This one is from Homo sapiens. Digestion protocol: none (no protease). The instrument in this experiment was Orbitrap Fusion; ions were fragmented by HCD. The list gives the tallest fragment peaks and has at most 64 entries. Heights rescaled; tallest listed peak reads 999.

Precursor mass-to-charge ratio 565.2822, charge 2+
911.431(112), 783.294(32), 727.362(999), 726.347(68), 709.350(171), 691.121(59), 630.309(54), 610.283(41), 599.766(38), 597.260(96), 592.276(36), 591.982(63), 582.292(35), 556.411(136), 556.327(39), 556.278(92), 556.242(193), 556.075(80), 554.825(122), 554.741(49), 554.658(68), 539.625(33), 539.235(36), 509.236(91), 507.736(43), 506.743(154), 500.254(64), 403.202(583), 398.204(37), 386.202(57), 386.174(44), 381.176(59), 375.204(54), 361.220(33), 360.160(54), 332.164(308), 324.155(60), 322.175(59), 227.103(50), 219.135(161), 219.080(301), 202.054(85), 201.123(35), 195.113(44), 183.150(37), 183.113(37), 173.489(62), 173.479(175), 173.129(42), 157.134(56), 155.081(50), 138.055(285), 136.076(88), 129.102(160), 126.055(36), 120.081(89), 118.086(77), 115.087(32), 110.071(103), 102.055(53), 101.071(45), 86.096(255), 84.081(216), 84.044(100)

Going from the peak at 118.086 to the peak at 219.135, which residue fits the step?
The match is threonine (T): gap 101.049, residue mass 101.048.

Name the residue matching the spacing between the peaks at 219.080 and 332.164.
Peak-to-peak difference 113.084; matches leucine or isoleucine (L/I), residue mass 113.084.

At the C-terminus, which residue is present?
V = valine.

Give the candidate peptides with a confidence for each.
{"AM[Oxidation]LAPPEGQTV": "99%"}

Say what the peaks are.
727.362 -> y7+, 403.202 -> b4+, 332.164 -> b3+, 219.080 -> b2+, 86.096 -> imm(L/I), 709.350 -> y7-H2O+, 219.135 -> y2+, 911.431 -> b9+, 84.044 -> imm(E-H2O), 556.278 -> prec-H2O++, 509.236 -> internal PPEGQ, 118.086 -> y1+, 726.347 -> b7+, 500.254 -> b5+, 324.155 -> internal PPE, 381.176 -> internal PPEG, 386.202 -> y4-H2O+, 375.204 -> a4+, 630.309 -> y6+, 102.055 -> imm(E), 155.081 -> b2-CH4SO+, 227.103 -> internal PE, 101.071 -> imm(Q), 195.113 -> internal PP, 610.283 -> internal PPEGQT, 201.123 -> y2-H2O+

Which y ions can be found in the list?
y1, y2, y6 and y7.